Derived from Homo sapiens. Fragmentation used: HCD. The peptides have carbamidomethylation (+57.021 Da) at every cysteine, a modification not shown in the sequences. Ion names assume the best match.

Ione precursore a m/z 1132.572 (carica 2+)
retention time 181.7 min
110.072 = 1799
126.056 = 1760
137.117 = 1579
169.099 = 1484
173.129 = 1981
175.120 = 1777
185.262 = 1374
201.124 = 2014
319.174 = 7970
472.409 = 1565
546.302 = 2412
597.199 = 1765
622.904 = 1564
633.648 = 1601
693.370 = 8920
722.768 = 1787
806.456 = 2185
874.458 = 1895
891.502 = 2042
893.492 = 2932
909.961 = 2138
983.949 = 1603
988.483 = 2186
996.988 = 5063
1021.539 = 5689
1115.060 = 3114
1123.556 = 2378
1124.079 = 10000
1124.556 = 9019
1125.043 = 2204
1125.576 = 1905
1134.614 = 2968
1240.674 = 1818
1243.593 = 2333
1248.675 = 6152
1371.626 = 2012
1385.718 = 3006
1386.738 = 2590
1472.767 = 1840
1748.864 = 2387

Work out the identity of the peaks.
175.12 y1 +R; 319.17 y3 +GS; 546.30 y5 +NI; 693.37 y6 +F; 806.46 y7 +I; 893.49 y8 +S; 1021.54 y9 +Q; 1248.68 y11 +NL; 1385.72 y12 +H; 1472.77 y13 +S; 909.96 y17^2+; 996.99 y19^2+ +SS; 1243.59 b13; 988.48 y19-NH3^2+; 1123.56 p-H2O^2+; 173.13 internal LS-CO; 201.12 internal LS; 110.07 immonium H

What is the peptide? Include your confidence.
#1 SALSSASTSSHNLQSIFNIGSR - 99%

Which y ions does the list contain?
y1, y3, y5, y6, y7, y8, y9, y11, y12, y13, y17 and y19.

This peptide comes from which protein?
Matrin-3 (MATR3, P43243), residues 71 to 92.

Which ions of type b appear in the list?
b13.